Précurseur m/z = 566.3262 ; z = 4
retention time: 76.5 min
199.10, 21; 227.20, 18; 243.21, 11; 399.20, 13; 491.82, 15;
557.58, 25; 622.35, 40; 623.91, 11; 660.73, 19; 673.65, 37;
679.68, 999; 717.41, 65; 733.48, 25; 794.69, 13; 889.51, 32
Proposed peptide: LLGDYLDIIHTIVPKPIEGR
Probability: 90%
Molecular formula: C105H172N26O29 | Monoisotopic mass: 2261.2784 Da | Share of listed intensity explained: 86% | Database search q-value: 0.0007 | Neutral mass: 2261.276 Da | Order not shown by the fragments: G3-D4, Y5-R20
Fragment annotation: y18+++ 679.68 | y19+++ 717.41 | y16+++ 622.35 | a2 199.10 | b2 227.20 | b4 399.20

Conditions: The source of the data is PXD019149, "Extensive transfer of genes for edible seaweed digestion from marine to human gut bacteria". The sample was sourced from Bacteroides thetaiotaomicron. Recorded for this sample: strain: 3731. Enzymatic digestion was performed using trypsin. Recorded with CID fragmentation (instrument: LTQ Orbitrap Classic). Expect fragment mass errors of up to 0.5 m/z.